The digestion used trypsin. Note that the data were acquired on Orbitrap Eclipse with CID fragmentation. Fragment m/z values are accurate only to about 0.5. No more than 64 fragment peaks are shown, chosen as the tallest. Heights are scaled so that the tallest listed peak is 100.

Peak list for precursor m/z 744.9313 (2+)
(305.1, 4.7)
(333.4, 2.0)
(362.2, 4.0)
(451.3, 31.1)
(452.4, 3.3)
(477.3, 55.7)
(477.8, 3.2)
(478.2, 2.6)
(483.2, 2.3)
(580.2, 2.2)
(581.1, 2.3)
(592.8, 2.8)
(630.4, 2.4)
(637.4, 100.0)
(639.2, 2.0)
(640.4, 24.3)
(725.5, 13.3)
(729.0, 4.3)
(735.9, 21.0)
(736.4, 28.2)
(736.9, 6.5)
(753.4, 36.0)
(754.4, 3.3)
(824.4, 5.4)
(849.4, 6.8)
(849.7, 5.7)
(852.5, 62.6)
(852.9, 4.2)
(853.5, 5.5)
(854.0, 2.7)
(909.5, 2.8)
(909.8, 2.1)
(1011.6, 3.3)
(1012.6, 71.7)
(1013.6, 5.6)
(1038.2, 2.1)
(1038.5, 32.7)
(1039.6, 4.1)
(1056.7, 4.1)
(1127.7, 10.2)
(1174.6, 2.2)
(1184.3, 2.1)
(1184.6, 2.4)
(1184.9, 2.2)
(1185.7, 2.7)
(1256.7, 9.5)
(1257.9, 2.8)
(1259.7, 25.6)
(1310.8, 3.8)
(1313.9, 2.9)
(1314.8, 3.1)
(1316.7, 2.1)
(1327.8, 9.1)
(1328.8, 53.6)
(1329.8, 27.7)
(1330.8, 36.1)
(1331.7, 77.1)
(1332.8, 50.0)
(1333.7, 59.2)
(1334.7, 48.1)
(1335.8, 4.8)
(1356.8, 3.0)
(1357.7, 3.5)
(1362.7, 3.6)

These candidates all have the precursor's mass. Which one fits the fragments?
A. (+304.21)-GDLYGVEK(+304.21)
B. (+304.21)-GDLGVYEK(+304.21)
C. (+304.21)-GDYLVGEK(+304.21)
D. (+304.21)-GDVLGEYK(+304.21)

The answer is (+304.21)-GDYLVGEK(+304.21), option C.

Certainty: 0.99
Fragment ions:
y3 637.4
y6 1012.6
b5 852.5
b2 477.3
b4 753.4
b7 1038.5
y1 451.3
y4 736.4
b3 640.4
precursor-H2O++ 735.9
a4 725.5
y7 1127.7
y6 isotope 1013.6
b7 isotope 1039.6
b1 362.2
y1 isotope 452.4
b4 isotope 754.4
b6 909.5